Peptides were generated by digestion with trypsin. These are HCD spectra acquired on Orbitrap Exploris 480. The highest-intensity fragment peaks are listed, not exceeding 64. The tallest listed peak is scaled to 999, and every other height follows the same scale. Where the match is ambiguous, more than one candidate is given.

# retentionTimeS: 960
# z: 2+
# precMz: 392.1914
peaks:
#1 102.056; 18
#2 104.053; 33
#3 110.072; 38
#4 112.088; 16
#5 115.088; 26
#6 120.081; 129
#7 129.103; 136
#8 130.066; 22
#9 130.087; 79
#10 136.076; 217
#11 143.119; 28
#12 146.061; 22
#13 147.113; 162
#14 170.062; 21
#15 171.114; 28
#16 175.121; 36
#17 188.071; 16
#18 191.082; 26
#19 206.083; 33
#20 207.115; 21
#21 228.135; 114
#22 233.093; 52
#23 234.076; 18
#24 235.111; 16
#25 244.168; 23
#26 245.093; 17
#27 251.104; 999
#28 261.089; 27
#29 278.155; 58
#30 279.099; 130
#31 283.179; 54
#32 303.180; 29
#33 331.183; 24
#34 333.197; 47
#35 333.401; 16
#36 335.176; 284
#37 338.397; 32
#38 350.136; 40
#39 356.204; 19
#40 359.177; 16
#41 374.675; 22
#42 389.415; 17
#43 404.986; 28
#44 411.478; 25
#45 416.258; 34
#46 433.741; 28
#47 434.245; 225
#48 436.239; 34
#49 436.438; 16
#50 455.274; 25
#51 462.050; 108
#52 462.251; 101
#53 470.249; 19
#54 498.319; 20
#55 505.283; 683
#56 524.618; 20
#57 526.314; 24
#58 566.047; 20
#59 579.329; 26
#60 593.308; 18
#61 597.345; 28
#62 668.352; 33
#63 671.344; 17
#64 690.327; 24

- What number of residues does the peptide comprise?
  It has 7 residues.

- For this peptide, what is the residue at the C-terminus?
  Lysine (K).

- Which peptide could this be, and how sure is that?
  1) DYAVGMK	0.99

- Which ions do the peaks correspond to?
  M immonium 104.05; y1-H2O 129.10; y1-NH3 130.09; Y immonium 136.08; int AV-CO 143.12; y1 147.11; int AV 171.11; int YA-CO 207.12; int AVG 228.14; int YA 235.11; a2 251.10; b2-H2O 261.09; y2 278.16; b2 279.10; y3 335.18; b3 350.14; int AVGM 359.18; y4 434.25; y5 505.28; y6 668.35